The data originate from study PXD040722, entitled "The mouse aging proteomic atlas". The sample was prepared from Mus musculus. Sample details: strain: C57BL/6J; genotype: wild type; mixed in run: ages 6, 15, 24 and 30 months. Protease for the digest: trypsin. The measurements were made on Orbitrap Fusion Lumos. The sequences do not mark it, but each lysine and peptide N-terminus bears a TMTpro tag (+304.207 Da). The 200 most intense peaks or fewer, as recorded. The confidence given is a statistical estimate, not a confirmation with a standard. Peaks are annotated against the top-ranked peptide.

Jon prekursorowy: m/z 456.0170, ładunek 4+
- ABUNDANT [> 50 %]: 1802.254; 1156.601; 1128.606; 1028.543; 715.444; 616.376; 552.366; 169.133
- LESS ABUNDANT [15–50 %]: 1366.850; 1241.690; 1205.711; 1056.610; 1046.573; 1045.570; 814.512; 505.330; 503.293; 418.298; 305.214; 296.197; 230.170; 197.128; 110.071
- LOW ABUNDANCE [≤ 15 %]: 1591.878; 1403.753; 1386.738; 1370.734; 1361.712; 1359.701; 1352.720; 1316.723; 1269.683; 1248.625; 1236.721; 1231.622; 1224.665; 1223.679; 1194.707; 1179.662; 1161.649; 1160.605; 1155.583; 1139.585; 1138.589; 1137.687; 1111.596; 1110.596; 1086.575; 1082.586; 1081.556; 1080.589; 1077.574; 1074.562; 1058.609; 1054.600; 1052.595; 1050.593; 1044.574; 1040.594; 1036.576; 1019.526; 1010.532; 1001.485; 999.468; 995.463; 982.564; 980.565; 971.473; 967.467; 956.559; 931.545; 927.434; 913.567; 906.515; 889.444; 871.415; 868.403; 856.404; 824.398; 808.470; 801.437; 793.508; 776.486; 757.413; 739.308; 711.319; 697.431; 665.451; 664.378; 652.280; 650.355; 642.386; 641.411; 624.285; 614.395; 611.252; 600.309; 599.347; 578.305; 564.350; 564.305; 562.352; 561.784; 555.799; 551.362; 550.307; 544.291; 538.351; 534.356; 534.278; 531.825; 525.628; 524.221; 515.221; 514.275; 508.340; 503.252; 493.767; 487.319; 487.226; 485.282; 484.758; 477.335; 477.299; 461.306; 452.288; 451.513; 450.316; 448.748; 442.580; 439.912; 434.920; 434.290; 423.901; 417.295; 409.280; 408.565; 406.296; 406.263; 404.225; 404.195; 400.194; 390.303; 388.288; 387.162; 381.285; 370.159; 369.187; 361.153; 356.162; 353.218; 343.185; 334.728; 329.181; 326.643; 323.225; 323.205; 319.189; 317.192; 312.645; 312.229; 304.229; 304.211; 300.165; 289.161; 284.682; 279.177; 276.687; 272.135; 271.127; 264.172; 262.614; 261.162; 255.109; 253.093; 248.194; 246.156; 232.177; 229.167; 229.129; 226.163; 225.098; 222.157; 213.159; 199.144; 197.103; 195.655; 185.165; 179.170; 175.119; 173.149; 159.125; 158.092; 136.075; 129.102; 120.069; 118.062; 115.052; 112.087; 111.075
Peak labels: 226.163 = y1^2 +K, 552.366 = y2 +T, 276.687 = y2^2, 665.451 = y3 +L, 793.508 = y4 +Q, 1179.662 = y7 +DRD, 1316.723 = y8 +H, 1403.753 = y9 +S, 418.298 = b1 +L, 505.330 = b2 +S, 642.386 = b3 +H, 757.413 = b4 +D, 1028.543 = b6 +RD, 1156.601 = b7 +Q, 1269.683 = b8 +L, 423.901 = b8^3, 1370.734 = b9 +T, 434.290 = y1-17, 534.356 = y2-18, 776.486 = y4-17, 1161.649 = y7-18, 650.355 = y8-17^2, 1386.738 = y9-17, 487.319 = b2-18, 448.748 = b5-17^2, 1010.532 = b6-18, 1138.589 = b7-18, 1352.720 = b9-18, 390.303 = a1, 477.335 = a2, 614.395 = a3, 1128.606 = a7, 1241.690 = a8, 451.513 = precursor-18^4, 387.162 = DRD internal, 400.194 = RDQ internal, 515.221 = DRDQ internal, 524.221 = HDRD internal, 110.071 = imm(H), 112.087 = imm(R-17), 305.214 = intact tag, 111.075 = imm(H) isotope, 1139.585 = b7-18 isotope
What it could be:
1. LSHDRDQLTK (0.99)
Precursor mass error: -0.7 ppm
Intensity explained: 40%
Backbone bonds with an ion: 8 of 9
From protein: Acyl-coenzyme A synthetase ACSM2, mitochondrial (Acsm2, Q8K0L3)
Species: Mus musculus